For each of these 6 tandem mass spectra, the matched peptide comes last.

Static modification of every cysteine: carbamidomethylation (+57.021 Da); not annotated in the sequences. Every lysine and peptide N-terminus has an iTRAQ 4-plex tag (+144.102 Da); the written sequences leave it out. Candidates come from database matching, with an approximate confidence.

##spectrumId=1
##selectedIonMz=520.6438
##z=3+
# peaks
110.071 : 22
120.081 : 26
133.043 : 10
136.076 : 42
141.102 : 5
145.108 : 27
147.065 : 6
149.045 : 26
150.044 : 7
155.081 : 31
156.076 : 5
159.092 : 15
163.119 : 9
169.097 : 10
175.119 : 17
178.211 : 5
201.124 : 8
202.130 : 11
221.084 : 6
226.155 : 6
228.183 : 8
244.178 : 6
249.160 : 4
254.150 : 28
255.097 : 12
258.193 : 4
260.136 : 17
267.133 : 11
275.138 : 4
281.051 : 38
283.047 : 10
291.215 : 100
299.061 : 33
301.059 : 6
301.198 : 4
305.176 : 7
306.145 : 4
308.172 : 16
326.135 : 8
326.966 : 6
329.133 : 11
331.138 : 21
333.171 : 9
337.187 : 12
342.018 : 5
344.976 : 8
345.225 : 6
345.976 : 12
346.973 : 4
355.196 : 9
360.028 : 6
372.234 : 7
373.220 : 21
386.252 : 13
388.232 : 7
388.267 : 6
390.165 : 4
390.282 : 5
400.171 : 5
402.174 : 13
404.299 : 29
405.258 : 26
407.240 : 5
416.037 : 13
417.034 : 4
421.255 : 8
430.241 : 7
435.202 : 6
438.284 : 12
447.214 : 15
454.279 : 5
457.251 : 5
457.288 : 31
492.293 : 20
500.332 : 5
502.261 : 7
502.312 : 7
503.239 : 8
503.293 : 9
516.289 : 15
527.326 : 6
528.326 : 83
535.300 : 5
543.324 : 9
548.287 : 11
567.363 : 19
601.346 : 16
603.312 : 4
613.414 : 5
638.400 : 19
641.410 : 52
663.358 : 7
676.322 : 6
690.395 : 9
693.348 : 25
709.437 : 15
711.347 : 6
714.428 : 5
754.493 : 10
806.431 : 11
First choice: GLAAALLLCQNK [firm, 99%]
Mods: only the fixed ones
Precursor mass error: -0.8 ppm
Backbone bonds with an ion: 9 of 11
Neutral mass: 1558.910 Da
Explained peaks:
imm C(cam) 133.043
tag ion 145.108
b_1+ 202.130
y_1+ 291.215
b_3+ 386.252
y_2-NH3+ 388.232
y_2+ 405.258
b_4+ 457.288
a_5+ 500.332
y_3-NH3+ 516.289
b_5+ 528.326
a_6+ 613.414
b_6+ 641.410
y_4-NH3+ 676.322
y_4+ 693.348
b_7+ 754.493
y_5+ 806.431

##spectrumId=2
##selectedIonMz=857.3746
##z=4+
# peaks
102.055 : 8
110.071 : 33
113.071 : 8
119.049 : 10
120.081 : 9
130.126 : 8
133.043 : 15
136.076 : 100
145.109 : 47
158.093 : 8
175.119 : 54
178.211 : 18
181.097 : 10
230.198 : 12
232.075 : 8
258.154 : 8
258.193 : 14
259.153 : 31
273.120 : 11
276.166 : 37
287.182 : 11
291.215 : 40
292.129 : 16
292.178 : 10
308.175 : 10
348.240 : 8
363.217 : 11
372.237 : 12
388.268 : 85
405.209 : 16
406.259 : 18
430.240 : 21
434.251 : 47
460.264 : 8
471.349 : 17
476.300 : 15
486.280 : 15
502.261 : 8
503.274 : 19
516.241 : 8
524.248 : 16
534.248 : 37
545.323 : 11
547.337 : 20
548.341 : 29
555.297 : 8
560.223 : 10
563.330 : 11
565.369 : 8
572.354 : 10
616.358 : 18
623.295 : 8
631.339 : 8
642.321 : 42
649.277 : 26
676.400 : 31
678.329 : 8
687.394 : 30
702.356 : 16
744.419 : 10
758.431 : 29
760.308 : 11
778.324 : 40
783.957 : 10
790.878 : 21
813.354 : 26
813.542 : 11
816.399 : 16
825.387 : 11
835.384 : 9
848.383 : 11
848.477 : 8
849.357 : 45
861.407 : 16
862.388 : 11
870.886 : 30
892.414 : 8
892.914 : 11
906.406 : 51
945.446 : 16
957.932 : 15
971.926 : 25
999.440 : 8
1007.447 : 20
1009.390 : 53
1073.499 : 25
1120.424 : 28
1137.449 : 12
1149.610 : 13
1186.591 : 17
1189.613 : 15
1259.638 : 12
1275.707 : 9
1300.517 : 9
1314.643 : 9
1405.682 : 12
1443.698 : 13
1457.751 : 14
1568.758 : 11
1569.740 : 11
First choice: NLNSENEQLQEHCAMAIYQCAEDEETR [firm, 99%]
Mods: only the fixed ones
Precursor mass error: +0.4 ppm
Backbone bonds with an ion: 25 of 26
Neutral mass: 3425.469 Da
Explained peaks:
imm E 102.055
imm H 110.071
imm C(cam) 133.043
imm Y 136.076
tag ion 145.109
y_1-NH3+ 158.093
y_1+ 175.119
CA internal 232.075
y_2-H2O+ 258.154
b_1+ 259.153
y_2+ 276.166
YQ internal 292.129
b_2+ 372.237
y_3+ 405.209
b_3+ 486.280
y_4-H2O+ 516.241
y_4+ 534.248
b_4-H2O+ 555.297
y_9-H2O++ 560.223
y_5+ 649.277
b_5+ 702.356
y_6-H2O+ 760.308
y_6+ 778.324
b_12++ 790.878
b_6+ 816.399
y_7+ 849.357
b_13-NH3++ 862.388
b_13++ 870.886
b_14++ 906.406
b_7+ 945.446
b_15++ 971.926
b_16++ 1007.447
y_8+ 1009.390
b_8+ 1073.499
y_9-NH3+ 1120.424
y_9+ 1137.449
b_9+ 1186.591
y_10+ 1300.517
b_10+ 1314.643
b_11+ 1443.698

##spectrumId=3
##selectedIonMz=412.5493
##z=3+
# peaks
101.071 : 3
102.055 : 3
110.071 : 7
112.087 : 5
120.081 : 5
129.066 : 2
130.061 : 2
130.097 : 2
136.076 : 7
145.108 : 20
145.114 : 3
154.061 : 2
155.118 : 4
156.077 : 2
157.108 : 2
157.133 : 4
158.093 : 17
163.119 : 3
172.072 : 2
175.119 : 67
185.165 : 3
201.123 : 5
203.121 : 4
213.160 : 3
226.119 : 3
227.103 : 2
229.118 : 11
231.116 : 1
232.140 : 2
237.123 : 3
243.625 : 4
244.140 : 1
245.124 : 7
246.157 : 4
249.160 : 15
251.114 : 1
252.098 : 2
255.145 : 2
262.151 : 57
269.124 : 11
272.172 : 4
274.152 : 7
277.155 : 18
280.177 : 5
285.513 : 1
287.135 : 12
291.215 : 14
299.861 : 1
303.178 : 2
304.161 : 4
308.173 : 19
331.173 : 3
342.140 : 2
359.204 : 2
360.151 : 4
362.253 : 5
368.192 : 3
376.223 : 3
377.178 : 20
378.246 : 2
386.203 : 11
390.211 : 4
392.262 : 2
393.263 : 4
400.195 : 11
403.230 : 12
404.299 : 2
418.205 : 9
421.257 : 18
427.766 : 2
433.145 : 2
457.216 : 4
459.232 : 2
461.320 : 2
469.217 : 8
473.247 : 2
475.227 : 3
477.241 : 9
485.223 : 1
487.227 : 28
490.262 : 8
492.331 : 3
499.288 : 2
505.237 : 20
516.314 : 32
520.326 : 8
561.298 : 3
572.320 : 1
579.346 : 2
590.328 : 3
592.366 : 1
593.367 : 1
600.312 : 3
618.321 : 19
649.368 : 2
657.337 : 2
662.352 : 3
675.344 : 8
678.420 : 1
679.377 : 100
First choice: EGSSIGAIDSR [firm, 99%]
Mods: only the fixed ones
Precursor mass error: -1.2 ppm
Backbone bonds with an ion: 10 of 10
Neutral mass: 1234.626 Da
Explained peaks:
imm E 102.055
imm R-NH3 112.087
tag ion 145.108
y_1-H2O+ 157.108
y_1-NH3+ 158.093
y_1+ 175.119
y_4-NH3++ 237.123
y_2-H2O+ 244.140
y_2-NH3+ 245.124
a_1+ 246.157
y_2+ 262.151
b_1+ 274.152
a_2+ 303.178
b_2+ 331.173
y_3-NH3+ 360.151
y_3+ 377.178
a_3+ 390.211
b_3-H2O+ 400.195
b_3+ 418.205
a_4+ 477.241
b_4-H2O+ 487.227
y_4+ 490.262
b_4+ 505.237
y_5+ 561.298
a_5+ 590.328
b_5-H2O+ 600.312
b_5+ 618.321
b_6-H2O+ 657.337
b_6+ 675.344

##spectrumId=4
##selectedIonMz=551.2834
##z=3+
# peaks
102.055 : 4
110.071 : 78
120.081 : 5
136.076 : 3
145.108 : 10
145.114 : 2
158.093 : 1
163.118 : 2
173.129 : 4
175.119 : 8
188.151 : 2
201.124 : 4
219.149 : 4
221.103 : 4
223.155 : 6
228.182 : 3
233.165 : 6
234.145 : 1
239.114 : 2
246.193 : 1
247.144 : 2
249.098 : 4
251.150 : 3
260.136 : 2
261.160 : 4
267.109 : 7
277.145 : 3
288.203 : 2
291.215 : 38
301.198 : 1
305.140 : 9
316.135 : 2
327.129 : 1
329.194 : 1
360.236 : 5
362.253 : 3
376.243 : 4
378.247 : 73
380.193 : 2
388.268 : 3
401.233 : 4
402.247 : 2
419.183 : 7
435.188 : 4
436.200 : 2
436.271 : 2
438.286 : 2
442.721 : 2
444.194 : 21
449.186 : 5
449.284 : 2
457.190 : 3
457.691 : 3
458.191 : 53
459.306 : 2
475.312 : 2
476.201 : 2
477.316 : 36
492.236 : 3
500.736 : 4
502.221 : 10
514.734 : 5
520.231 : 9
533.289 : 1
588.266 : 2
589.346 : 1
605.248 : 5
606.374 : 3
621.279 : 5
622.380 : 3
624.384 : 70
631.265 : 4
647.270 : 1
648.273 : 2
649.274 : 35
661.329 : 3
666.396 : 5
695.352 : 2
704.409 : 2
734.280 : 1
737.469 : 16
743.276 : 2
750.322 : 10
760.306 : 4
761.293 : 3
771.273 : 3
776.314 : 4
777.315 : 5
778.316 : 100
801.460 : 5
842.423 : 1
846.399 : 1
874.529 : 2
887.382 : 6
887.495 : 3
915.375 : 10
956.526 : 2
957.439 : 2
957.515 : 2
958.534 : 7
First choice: CNTEEHIFVSK [firm, 99%]
Mods: only the fixed ones
Precursor mass error: +0.3 ppm
Backbone bonds with an ion: 10 of 10
Neutral mass: 1650.828 Da
Explained peaks:
imm E 102.055
imm H 110.071
imm F 120.081
tag ion 145.108
FV-CO internal 219.149
HI-CO internal 223.155
IF-CO internal 233.165
EH-CO internal 239.114
FV internal 247.144
EH-H2O internal 249.098
HI internal 251.150
IF internal 261.160
EH internal 267.109
a_1+ 277.145
y_1+ 291.215
b_1+ 305.140
y_2-H2O+ 360.236
y_2+ 378.247
EHI internal 380.193
b_2+ 419.183
b_6-H2O++ 449.186
b_6++ 458.191
y_3-H2O+ 459.306
y_3+ 477.316
a_3+ 492.236
b_3-H2O+ 502.221
b_7++ 514.734
b_3+ 520.231
b_8++ 588.266
y_4-H2O+ 606.374
a_4+ 621.279
y_4+ 624.384
b_4-H2O+ 631.265
b_4+ 649.274
y_5+ 737.469
a_5+ 750.322
b_5-H2O+ 760.306
b_5-NH3+ 761.293
b_5+ 778.316
y_6+ 874.529
a_6+ 887.382
b_6+ 915.375

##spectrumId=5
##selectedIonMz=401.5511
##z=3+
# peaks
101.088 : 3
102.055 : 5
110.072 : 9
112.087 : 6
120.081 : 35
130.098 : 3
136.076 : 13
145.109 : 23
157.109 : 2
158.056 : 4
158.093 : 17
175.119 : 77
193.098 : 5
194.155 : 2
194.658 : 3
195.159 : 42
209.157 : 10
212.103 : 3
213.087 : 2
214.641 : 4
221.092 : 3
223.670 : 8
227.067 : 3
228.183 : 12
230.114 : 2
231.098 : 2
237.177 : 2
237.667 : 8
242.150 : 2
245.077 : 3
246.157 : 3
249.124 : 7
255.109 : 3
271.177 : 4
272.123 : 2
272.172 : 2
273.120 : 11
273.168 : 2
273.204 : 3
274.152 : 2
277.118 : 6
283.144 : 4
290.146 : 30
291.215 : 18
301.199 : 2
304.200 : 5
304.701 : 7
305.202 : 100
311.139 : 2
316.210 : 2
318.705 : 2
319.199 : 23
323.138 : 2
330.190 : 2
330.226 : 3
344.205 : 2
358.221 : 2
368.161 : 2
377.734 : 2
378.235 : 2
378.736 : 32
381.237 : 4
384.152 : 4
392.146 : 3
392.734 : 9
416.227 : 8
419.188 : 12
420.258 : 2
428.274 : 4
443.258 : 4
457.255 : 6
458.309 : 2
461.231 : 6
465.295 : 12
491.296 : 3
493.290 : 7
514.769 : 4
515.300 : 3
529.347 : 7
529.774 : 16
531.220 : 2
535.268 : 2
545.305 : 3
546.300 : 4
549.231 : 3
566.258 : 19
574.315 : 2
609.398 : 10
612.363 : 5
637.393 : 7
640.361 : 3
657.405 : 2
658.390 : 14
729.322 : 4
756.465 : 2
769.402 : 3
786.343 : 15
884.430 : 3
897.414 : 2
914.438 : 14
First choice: KGYFEDR [firm, 99%]
Mods: only the fixed ones
Precursor mass error: -1.7 ppm
Backbone bonds with an ion: 6 of 6
Neutral mass: 1201.631 Da
Explained peaks:
imm E 102.055
imm R-NH3 112.087
imm F 120.081
imm Y 136.076
tag ion 145.109
y_1-H2O+ 157.109
y_1-NH3+ 158.093
y_1+ 175.119
b_1++ 209.157
b_2++ 237.667
y_2-NH3+ 273.120
y_2+ 290.146
b_3++ 319.199
GYF internal 368.161
FED internal 392.146
b_4++ 392.734
y_3+ 419.188
b_5++ 457.255
b_6++ 514.769
y_4-NH3+ 549.231
y_4+ 566.258
a_3+ 609.398
b_3+ 637.393
y_5+ 729.322
y_6+ 786.343

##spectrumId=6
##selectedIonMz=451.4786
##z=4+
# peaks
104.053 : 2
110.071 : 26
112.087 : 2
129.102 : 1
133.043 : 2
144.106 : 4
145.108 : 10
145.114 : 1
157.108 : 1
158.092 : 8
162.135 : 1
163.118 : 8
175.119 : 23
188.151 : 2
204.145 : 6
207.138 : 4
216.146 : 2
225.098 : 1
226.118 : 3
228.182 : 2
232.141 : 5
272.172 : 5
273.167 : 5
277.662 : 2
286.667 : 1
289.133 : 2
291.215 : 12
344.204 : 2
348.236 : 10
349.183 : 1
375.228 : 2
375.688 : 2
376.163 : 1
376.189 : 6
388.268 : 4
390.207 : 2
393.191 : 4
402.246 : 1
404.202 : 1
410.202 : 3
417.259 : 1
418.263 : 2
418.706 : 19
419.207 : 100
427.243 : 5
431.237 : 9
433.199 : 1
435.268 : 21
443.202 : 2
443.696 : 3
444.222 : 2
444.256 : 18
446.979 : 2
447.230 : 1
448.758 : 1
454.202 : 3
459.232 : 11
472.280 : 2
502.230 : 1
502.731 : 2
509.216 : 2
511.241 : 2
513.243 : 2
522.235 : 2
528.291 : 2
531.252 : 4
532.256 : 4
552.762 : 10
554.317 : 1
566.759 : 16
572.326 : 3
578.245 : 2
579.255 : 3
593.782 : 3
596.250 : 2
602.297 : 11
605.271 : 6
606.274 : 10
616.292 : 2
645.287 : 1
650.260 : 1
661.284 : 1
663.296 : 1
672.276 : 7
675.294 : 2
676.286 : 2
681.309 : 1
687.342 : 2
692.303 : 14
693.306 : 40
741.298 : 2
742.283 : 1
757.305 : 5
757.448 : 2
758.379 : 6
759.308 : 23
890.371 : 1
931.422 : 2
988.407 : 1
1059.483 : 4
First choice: QCCGTRPQVHSGK [firm, 99%]
Mods: only the fixed ones
Precursor mass error: -3.7 ppm
Backbone bonds with an ion: 9 of 12
Neutral mass: 1801.885 Da
Explained peaks:
imm H 110.071
imm R-NH3 112.087
imm C(cam) 133.043
tag ion 145.108
b_1+ 273.167
y_4-H2O++ 277.662
y_4++ 286.667
y_1+ 291.215
y_2+ 348.236
y_3-H2O+ 417.259
b_2+ 433.199
y_3+ 435.268
parent-H2O++++ 446.979
parent-H2O++++ isotope 447.230
y_7++ 448.758
b_6++ 454.202
b_7++ 502.731
y_4-H2O+ 554.317
b_8++ 566.759
y_4+ 572.326
b_9++ 616.292
b_6-NH3+ 890.371

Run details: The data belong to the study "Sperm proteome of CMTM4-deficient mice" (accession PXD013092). The sample was prepared from Mus musculus. Sample conditions: material: sperm; itraq mix: Cmtm4 knockout and wild type. Cleavage enzyme: trypsin. The mass spectrometer was Q Exactive.